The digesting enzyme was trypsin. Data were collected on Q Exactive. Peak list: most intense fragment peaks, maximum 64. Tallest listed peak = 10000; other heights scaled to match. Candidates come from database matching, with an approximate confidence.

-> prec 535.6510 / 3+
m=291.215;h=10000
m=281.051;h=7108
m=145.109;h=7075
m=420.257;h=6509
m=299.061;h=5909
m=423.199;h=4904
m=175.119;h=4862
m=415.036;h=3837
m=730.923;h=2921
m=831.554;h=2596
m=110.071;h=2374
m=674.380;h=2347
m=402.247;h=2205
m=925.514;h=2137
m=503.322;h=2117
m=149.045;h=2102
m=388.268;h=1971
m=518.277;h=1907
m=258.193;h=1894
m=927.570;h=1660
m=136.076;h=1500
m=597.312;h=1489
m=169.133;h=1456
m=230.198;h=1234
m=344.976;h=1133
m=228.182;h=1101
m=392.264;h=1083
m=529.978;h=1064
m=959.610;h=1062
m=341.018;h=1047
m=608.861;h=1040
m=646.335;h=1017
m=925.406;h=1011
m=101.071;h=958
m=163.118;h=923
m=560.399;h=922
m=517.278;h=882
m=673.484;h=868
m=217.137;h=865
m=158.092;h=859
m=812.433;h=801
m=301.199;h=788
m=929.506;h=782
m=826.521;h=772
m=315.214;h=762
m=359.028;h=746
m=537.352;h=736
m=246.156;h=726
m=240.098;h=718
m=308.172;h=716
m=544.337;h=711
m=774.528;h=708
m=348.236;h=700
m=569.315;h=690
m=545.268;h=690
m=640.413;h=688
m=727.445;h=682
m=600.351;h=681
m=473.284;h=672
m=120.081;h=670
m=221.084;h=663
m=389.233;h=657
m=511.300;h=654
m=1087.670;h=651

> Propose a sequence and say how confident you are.
(itraq4)-LMEQQGTLLK(itraq4)R, probability 0.99

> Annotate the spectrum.
101.071  immonium Q
145.109  intact tag
158.092  y1-NH3
175.119  y1
230.198  a1
258.193  b1
389.233  b2
518.277  b3
529.978  precursor-NH3³⁺
544.337  y8²⁺
560.399  y3
600.351  y9-NH3²⁺
608.861  y9²⁺
646.335  b4
673.484  y4
674.380  y10²⁺
774.528  y5
831.554  y6
959.610  y7
1087.670  y8